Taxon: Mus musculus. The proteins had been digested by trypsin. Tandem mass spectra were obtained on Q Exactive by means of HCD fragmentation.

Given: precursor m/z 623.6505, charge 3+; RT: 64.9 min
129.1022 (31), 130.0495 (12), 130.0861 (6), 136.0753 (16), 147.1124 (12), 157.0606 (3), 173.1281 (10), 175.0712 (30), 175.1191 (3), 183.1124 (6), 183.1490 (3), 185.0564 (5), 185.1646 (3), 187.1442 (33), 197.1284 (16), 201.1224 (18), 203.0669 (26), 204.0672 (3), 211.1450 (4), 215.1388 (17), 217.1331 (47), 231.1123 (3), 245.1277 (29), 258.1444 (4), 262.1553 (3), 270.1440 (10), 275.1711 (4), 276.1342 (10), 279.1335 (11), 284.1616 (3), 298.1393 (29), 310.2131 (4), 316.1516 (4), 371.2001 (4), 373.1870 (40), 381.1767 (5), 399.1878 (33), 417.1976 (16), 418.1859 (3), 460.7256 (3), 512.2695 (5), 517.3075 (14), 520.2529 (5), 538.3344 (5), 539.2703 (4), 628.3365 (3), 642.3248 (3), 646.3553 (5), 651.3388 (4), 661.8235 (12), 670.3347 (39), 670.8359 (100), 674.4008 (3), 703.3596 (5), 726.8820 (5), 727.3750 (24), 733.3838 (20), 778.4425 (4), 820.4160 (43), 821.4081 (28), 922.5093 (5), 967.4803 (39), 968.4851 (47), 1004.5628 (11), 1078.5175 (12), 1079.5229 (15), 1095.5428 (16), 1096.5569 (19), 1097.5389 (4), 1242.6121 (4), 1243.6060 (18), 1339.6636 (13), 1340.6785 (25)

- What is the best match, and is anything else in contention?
  1. DSLTLPFQFSSEK(gg)QK | almost certain, 99%

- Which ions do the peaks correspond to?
  y(1)-H2O 129.1022 | y(1)-NH3 130.0861 | y(1) 147.1124 | a(2) 175.0712 | b(2)-H2O 185.0564 | b(2) 203.0669 | y(2)-NH3 258.1444 | y(2) 275.1711 | b(3)-H2O 298.1393 | b(3) 316.1516 | internal-PFQ 373.1870 | b(4)-H2O 399.1878 | b(4) 417.1976 | b(5)-H2O 512.2695 | y(3) 517.3075 | internal-PFQF 520.2529 | y(8)-H2O^2 539.2703 | y(4)-H2O 628.3365 | y(4) 646.3553 | y(10)-NH3^2 661.8235 | y(10)^2 670.3347 | y(11)^2 726.8820 | y(5) 733.3838 | y(6) 820.4160 | y(7) 967.4803 | y(7) iso1 968.4851 | y(8)-NH3 1078.5175 | y(8)-NH3 iso1 1079.5229 | y(8) 1095.5428 | y(9) 1242.6121 | y(10) 1339.6636